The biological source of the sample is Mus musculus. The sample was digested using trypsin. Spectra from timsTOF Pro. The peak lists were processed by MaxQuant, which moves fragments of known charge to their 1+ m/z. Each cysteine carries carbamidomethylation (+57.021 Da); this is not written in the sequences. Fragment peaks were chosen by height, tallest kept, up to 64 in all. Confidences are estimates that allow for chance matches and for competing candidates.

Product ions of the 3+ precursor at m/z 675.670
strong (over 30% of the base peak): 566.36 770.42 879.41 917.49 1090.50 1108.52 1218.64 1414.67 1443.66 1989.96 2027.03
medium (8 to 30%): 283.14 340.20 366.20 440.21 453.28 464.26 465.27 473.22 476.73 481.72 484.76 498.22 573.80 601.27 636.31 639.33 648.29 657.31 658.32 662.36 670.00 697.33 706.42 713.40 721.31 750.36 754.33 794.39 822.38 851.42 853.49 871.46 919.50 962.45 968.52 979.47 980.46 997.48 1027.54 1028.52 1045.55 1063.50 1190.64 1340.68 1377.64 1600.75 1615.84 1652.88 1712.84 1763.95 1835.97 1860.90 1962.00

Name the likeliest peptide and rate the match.
LNHVGDWGTQFGM[Oxidation]LIAHL (confident)

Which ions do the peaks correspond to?
770.42 [y7], 879.41 [b8], 917.49 [y8], 1090.50 [b10-H2O], 566.36 [y5], 1108.52 [b10], 1045.55 [y9], 706.42 [y7-CH4SO], 980.46 [b9], 340.20 [y3], 453.28 [y4], 713.40 [y6], 670.00 [precursor-NH3+++], 853.49 [y8-CH4SO], 573.80 [y10++], 481.72 [b9-H2O++], 822.38 [b7], 648.29 [b12-NH3++], 794.39 [a7], 962.45 [b9-H2O], 721.31 [b13-H2O++], 636.31 [b6], 473.22 [int(WGTQ)], 1028.52 [y9-NH3], 440.21 [b8++], 464.26 [b4], 851.42 [a8]

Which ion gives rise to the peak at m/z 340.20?
It is y3 at m/z 340.20: the last 3 residues (AHL), charge 1+.

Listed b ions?
b4, b6, b7, b8, b9 and b10.

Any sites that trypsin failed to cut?
No, none.